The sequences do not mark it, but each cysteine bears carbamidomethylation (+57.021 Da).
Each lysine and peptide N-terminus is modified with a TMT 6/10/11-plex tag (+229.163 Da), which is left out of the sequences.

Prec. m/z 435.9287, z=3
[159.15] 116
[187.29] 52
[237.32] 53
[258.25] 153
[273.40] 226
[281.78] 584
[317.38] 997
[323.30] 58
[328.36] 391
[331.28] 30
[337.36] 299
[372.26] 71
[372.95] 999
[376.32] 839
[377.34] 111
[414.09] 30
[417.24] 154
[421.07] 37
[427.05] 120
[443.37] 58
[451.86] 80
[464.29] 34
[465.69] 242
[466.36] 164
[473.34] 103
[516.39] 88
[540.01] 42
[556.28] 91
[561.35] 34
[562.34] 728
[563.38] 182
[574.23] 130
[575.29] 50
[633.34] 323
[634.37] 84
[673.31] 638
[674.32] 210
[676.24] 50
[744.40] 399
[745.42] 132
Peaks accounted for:
Imm-W	159.15
y(2) 2+	281.78
y(3) 2+	317.38
b(4)-H2O 2+	328.36
b(4) 2+	337.36
b(5) 2+	372.95
y(1)	376.32
y(1) iso1	377.34
y(5) 2+	417.24
b(6) 2+	465.69
b(2)	473.34
b(3)-H2O	556.28
y(2)	562.34
y(2) iso1	563.38
b(3)	574.23
b(3) iso1	575.29
y(3)	633.34
y(3) iso1	634.37
b(4)	673.31
b(4) iso1	674.32
b(5)	744.40
b(5) iso1	745.42
Top hit: GWTVAWK, very high, 99%
Mods: only the fixed ones
Molecular formula: C58[13C]8H98N12[15N]2O13
Calculated monoisotopic mass: 1304.7647 Da
Explained intensity: 85%
Bonds covered: 5 of 6
From protein: Streptavidin (P22629)
Species: Streptomyces avidinii
Observed mass: 1304.764 Da
Cleavage: one end was not made by the enzyme
Order not fixed by the main ion series: G1-W2

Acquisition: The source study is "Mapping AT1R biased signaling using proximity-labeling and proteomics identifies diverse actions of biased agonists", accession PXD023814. The sample analysed here came from Homo sapiens. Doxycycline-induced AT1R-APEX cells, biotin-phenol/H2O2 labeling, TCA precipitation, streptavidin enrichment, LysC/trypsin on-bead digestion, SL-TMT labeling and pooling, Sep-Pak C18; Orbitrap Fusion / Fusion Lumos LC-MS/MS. Proteins were digested with trypsin. Fragmentation was done with CID. Fragment m/z values are accurate only to about 0.5.